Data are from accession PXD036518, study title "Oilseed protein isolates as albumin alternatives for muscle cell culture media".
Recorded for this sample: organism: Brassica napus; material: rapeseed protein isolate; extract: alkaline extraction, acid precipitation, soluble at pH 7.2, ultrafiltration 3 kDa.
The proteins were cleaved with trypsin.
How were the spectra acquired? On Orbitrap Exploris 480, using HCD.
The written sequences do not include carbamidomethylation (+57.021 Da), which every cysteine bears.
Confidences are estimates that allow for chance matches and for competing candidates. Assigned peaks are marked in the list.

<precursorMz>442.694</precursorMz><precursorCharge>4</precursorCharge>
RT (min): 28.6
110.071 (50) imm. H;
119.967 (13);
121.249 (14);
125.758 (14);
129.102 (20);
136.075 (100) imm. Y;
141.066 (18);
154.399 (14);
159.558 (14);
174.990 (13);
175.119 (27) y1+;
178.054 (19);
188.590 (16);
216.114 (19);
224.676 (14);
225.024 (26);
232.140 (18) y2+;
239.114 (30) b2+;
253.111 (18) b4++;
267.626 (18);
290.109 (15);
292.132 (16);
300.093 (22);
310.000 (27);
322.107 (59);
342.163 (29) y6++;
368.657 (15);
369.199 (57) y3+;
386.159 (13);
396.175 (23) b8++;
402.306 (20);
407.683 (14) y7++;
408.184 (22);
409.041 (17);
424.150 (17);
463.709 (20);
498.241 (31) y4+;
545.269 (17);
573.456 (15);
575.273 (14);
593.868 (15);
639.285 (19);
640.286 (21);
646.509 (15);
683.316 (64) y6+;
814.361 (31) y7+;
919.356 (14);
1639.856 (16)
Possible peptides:
- THEHGTAGYMGQEHGR 99%
Elemental formula: C72H106N26O25S
Calculated monoisotopic mass: 1766.7543 Da
Intensity explained: 44%
Backbone bonds with an ion: 9 of 15
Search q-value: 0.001
Observed mass: 1766.747 Da